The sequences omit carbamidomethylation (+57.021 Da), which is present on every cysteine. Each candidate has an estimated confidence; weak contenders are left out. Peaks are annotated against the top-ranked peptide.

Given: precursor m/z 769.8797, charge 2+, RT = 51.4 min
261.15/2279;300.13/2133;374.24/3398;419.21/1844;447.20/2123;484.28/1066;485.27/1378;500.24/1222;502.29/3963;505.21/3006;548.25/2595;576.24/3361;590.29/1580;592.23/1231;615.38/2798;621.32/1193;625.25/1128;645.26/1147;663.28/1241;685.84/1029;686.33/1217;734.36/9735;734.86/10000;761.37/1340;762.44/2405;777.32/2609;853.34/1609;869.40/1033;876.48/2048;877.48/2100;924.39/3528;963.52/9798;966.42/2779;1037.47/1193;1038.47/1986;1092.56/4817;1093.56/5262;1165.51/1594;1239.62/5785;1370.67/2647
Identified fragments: 261.15 = y2 +NK, 374.24 = y3 +I, 502.29 = y4 +Q, 615.38 = y5 +I, 762.44 = y6 +F, 876.48 = y7 +N, 963.52 = y8 +S, 1092.56 = y9 +E, 1239.62 = y10 +F, 1370.67 = y11 +M, 685.84 = y11^2, 734.36 = y12^2 +P, 300.13 = b3 +APM, 447.20 = b4 +F, 576.24 = b5 +E, 663.28 = b6 +S, 777.32 = b7 +N, 924.39 = b8 +F, 1037.47 = b9 +I, 1165.51 = b10 +Q, 484.28 = y4-18, 485.27 = y4-17, 645.26 = b6-18, 419.21 = a4, 548.25 = a5, 761.37 = precursor-17^2, 505.21 = internal-PMFE, 592.23 = internal-PMFES, 686.33 = y11^2+i, 734.86 = y12^2+i, 877.48 = y7+i, 1093.56 = y9+i
Sequence: APMFESNFIQINK
Est. probability: 0.99
Modified residues: none | Monoisotopic mass: 1537.7599 Da | Precursor error: -9.8 ppm | Explained intensity: 89% | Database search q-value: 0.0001

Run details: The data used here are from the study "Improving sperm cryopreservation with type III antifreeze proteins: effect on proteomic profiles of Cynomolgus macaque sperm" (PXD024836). Sample details: organism: Macaca fascicularis; material: sperm. Proteins were proteolysed with trypsin. The instrument used was timsTOF Pro.